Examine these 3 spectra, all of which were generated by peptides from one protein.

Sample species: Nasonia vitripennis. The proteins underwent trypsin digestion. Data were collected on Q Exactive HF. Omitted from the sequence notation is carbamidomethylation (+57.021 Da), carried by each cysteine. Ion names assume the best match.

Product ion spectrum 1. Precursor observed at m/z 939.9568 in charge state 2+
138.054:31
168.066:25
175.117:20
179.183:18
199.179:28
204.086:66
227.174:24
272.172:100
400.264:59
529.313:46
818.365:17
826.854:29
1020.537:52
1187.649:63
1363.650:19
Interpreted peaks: 175.117 y1; 199.179 a2; 227.174 b2; 272.172 y2; 400.264 y3; 529.313 y4; 826.854 y13 2+; 1020.537 y8; 1363.650 y11
Peptide: ILECNNDSQYIEKPR
Posterior probability: 99%

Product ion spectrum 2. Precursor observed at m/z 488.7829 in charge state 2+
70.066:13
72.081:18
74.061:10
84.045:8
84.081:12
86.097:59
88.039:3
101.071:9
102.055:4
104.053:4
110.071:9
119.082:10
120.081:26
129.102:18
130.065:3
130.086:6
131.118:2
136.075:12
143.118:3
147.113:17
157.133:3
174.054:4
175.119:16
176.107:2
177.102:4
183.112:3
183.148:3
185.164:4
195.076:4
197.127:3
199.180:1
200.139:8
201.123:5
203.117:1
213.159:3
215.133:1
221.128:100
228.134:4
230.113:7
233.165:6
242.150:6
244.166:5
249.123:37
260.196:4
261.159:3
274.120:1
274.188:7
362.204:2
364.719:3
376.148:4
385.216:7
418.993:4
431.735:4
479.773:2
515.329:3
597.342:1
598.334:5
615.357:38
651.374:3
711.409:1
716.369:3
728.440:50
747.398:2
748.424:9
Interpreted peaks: 72.081 V immonium; 74.061 a1; 84.045 Q-NH3 immonium; 86.097 L/I immonium; 101.071 Q immonium; 120.081 F immonium; 175.119 y1; 221.128 a2; 233.165 internal-FL-CO; 242.150 internal-LQ; 249.123 b2; 261.159 internal-FL; 274.188 y2; 362.204 b3; 479.773 parent-H2O 2+; 598.334 y5-NH3; 615.357 y5; 711.409 y6-NH3; 728.440 y6
Peptide: TFLQNVVR
Posterior probability: 98%

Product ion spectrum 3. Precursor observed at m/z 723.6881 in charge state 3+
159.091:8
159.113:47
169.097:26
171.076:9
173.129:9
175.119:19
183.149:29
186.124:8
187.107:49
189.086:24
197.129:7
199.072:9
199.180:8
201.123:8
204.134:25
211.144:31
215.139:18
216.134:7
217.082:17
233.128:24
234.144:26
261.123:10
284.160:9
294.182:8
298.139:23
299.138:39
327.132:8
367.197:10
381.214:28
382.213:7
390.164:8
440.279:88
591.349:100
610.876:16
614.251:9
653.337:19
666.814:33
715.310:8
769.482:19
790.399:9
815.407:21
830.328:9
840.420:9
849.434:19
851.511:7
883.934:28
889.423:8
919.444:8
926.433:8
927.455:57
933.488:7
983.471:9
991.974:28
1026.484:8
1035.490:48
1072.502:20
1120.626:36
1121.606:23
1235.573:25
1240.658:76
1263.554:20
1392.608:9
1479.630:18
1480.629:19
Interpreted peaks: 159.113 a2; 169.097 b2-H2O; 171.076 internal-ST-H2O; 183.149 internal-LP-CO; 187.107 b2; 189.086 internal-ST; 199.072 internal-SE-H2O; 211.144 internal-LP; 216.134 y2-H2O; 217.082 internal-SE; 233.128 internal-PY-CO; 234.144 y2; 261.123 internal-PY; 298.139 b3-H2O; 381.214 y3; 390.164 internal-PYE; 591.349 y5; 840.420 y14 2+; 883.934 y15 2+; 927.455 y16 2+; 983.471 y17-NH3 2+; 991.974 y17 2+; 1026.484 y18-H2O 2+; 1035.490 y18 2+; 1240.658 y10
Peptide: VSESSTSNHPYEFLPLFSK
Posterior probability: 99%

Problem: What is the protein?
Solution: Protein CIP2A (A0A7M7GB22).

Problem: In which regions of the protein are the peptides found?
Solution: TFLQNVVR (188-195), ILECNNDSQYIEKPR (428-442), VSESSTSNHPYEFLPLFSK (540-558).

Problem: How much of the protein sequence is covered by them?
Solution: 42 of its 799 residues (5%).